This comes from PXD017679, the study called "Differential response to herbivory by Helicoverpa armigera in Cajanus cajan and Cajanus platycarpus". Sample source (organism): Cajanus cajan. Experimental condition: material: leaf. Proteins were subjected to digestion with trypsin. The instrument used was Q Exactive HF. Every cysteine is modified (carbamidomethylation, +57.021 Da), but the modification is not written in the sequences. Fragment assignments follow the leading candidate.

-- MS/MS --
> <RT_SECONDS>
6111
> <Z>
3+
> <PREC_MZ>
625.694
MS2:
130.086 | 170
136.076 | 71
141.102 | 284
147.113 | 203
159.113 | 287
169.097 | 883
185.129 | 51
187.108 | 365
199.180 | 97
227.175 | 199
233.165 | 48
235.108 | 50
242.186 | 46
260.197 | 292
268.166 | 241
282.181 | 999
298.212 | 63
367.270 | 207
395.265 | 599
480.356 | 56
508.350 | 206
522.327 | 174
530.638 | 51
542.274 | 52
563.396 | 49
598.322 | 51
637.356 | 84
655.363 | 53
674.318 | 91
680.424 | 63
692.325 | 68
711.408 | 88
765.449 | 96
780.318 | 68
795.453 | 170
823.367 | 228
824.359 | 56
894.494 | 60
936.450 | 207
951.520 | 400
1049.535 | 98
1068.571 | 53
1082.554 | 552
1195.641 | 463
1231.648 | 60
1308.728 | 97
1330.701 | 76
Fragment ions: {"y1": 147.113, "y2": 260.197, "y4": 522.327, "y5": 637.356, "y6": 765.449, "y7": 894.494, "y8": 951.520, "y9": 1082.554, "y10": 1195.641, "y10^2": 598.322, "y11": 1308.728, "y12^2": 711.408, "y14^2": 795.453, "y14^3": 530.638, "b2": 187.108, "y1-17": 130.086, "y2-18": 242.186, "b2-18": 169.097, "b3-18": 268.166, "a2": 159.113, "internal AL": 185.129, "internal LL-28": 199.180, "internal LL": 227.175, "internal PAL": 282.181, "internal ALL": 298.212, "internal PALL": 395.265, "internal PALLI": 508.350, "immonium Y": 136.076}
First choice: VSVPALLIMGEKDYVLK, confident
PTMs: none
Intensity explained: 79%
Bond coverage: 13 of 16
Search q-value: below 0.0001
Protein: Epoxide hydrolase 4 (KK1_031459, A0A151RWG9)
Organism: Cajanus cajan
Observed mass: 1874.060 Da